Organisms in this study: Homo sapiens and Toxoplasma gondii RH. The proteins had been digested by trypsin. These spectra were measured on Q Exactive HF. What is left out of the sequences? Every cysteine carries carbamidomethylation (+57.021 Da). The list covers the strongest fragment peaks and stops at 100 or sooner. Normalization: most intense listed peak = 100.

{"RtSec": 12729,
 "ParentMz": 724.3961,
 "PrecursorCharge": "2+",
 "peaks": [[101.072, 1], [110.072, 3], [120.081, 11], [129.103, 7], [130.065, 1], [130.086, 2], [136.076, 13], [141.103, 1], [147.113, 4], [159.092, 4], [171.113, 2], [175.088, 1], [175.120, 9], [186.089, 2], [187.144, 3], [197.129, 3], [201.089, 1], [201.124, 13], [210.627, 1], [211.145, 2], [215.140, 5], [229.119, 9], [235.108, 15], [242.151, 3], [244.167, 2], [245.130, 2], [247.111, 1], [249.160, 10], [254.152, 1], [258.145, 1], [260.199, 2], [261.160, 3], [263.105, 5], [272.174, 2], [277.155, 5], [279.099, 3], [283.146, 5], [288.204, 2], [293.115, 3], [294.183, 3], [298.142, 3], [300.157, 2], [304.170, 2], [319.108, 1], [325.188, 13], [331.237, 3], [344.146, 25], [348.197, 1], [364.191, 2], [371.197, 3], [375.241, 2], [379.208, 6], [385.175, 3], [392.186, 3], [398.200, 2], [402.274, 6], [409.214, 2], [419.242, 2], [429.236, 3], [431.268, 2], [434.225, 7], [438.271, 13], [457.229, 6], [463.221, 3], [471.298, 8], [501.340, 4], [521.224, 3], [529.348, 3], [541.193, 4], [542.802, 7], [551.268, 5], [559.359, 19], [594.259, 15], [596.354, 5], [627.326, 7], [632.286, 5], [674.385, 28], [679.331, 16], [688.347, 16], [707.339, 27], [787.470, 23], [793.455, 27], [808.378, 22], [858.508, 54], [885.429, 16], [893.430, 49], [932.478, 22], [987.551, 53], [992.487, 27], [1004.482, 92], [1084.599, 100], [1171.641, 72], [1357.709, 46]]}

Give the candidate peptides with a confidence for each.
1) LYSPEAIDALLSR | confident, 99%

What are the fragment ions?
136.08: immonium Y, 175.12: y1, 249.16: a2, 277.16: b2, 298.14: int. PEA, 300.16: int. AID, 364.19: b3, 375.24: y3, 385.18: int. SPEA, 471.30: y4-17, 542.80: y10^2, 559.36: y5, 674.39: y6, 787.47: y7, 858.51: y8, 987.55: y9, 1084.60: y10, 1171.64: y11
Probable second peptide in the scan: DLDLVWLCGTEK, 2+, precursor 724.86. Ions: 147.11: y1, 229.12: b2, 344.15: b3, 434.23: y4, 457.23: b4, 594.26: y5, 707.34: y6, 992.49: y8